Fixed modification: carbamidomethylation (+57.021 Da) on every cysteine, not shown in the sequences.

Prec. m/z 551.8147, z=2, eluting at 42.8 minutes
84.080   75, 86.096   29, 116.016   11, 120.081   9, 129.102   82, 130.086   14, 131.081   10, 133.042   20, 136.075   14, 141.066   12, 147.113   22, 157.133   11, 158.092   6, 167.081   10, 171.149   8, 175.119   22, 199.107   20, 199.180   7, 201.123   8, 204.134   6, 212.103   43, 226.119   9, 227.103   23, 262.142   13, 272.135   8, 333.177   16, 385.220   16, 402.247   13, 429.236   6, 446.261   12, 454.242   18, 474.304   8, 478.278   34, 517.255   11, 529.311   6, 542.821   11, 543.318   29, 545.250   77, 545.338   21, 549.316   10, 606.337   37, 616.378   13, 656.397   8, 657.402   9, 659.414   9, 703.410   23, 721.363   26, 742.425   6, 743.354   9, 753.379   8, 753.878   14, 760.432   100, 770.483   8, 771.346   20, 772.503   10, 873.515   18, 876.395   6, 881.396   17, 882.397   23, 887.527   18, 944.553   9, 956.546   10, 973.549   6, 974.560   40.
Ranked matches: {"GTALGSAALVSR": "99%"}
Elemental formula: C46H83N15O16
Calculated monoisotopic mass: 1101.6142 Da
Error: +0.6 ppm
Protein: Homogentisate phytyltransferase 2 (KIW84_062457, A0A9D4W552)
Residues: 108-119
Order taken from the database: G1-T2, L9-S11
Identified fragments: imm. L/I 86.096, a2 131.081, b2-H2O 141.066, y1-NH3 158.092, y1 175.119, b3-H2O 212.103, y4 474.304, y5 545.338, y6 616.378, y7 703.410, y8-H2O 742.425, y8 760.432, y9 873.515, y10 944.553
Probable second peptide in the scan: RDICPECDGAGFVR (3+, m/z 551.25): b2 272.135, b3 385.220, y4 478.278, b4 545.250, y5 549.316, y6 606.337, y7 721.363, b6 771.346, y8 881.396

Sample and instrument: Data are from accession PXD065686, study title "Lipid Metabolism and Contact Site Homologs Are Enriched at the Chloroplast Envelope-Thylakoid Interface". Derived from Lathyrus oleraceus. Sample conditions: material: chloroplast membrane fraction; extract: sucrose gradient membrane fraction, in-gel tryptic digest. Proteins were subjected to digestion with trypsin. Acquired on Orbitrap Eclipse.